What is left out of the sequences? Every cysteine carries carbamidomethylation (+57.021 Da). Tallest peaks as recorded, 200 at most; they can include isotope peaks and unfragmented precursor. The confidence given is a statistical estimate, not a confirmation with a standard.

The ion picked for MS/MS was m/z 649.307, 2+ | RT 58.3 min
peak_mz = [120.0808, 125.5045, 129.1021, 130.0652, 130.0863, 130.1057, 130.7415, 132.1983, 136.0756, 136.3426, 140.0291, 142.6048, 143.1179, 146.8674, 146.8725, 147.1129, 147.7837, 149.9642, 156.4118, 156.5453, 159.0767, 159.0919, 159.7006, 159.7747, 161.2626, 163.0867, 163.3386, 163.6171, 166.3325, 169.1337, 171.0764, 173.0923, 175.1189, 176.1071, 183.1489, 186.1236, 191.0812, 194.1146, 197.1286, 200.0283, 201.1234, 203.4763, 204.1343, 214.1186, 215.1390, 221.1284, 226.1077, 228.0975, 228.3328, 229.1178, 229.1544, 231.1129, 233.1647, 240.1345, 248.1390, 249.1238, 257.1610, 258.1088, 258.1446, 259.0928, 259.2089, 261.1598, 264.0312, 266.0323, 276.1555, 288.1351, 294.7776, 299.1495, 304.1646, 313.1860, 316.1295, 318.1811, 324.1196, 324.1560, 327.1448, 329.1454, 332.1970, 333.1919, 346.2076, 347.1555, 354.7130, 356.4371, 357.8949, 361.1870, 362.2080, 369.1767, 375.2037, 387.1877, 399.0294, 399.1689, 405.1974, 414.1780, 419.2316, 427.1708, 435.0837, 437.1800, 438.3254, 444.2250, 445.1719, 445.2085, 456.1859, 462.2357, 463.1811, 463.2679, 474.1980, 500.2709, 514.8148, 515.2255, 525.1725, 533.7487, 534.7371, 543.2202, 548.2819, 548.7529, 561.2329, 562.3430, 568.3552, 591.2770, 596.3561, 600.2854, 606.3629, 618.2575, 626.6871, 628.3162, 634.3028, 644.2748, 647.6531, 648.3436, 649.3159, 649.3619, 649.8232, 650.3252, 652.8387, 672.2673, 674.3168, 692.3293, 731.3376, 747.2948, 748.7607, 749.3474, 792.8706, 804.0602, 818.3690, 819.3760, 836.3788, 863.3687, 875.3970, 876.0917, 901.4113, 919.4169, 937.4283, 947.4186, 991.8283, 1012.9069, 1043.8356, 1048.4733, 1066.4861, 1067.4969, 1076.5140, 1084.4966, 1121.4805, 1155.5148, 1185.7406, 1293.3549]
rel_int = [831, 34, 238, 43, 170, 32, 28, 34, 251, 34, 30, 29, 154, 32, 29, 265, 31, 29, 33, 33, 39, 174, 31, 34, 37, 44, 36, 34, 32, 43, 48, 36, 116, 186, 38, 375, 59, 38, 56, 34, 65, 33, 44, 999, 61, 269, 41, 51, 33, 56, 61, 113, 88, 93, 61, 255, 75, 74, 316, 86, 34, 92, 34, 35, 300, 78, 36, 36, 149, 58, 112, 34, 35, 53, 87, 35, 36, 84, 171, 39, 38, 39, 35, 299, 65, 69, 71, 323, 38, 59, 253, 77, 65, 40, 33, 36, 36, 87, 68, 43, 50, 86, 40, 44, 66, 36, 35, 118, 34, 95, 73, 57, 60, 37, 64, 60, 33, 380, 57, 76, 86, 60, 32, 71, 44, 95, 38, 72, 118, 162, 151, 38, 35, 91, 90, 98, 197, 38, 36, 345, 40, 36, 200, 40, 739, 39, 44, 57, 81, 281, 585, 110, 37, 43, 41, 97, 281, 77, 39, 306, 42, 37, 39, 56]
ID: (+43.01)-GIFTSGTWEEK (firm, 99%)
Modifications: carbamylation on the N-terminus | Formula: C58H84N14O20 | Calculated monoisotopic mass: 1296.5986 Da | Matched intensity: 59% | Bond coverage: 9 of 10 | Protein: Rab3 GTPase-activating protein catalytic subunit (RAB3GAP1, Q15042) | Position in protein: 51-61
Peak annotations: 214.1186 (b2), 120.0808 (imm. F), 836.3788 (y7), 937.4283 (y8), 591.2770 (y4), 186.1236 (a2), 749.3474 (y6), 387.1877 (y3-H2O), 258.1446 (y2-H2O), 1084.4966 (y9), 276.1555 (y2), 361.1870 (b3), 1066.4861 (y9-H2O), 919.4169 (y8-H2O), 221.1284 (int FT-CO), 147.1129 (y1), 249.1238 (int FT), 405.1974 (y3), 129.1021 (y1-H2O), 818.3690 (y7-H2O), 731.3376 (y6-H2O), 159.0919 (imm. W), 130.0863 (y1-NH3), 231.1129 (int FT-H2O), 316.1295 (int WE), 692.3293 (y5), 533.7487 (y9-H2O(2+)), 261.1598 (int IF), 674.3168 (y5-H2O), 233.1647 (int IF-CO), 444.2250 (b4-H2O), 259.0928 (int EE), 462.2357 (b4), 333.1919 (a3), 288.1351 (int TW), 1067.4969 (y9-H2O 13C), 445.1719 (int WEE), 474.1980 (int GTWE), 362.2080 (int IFT), 875.3970 (b8-H2O), 819.3760 (y7-H2O 13C), 347.1555 (int TSGT), 159.0767 (int GT), 130.1057 (y1-H2O 13C)

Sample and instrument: organism=Homo sapiens. Experimental condition: clinical group: histologically normal; time: adult; material: monocytes; extract: basic reversed-phase peptide fractionation; method: basic reversed-phase fractionation, LTQ Orbitrap Elite; fraction: 10. The protease here was trypsin. How were the ions fragmented? By HCD.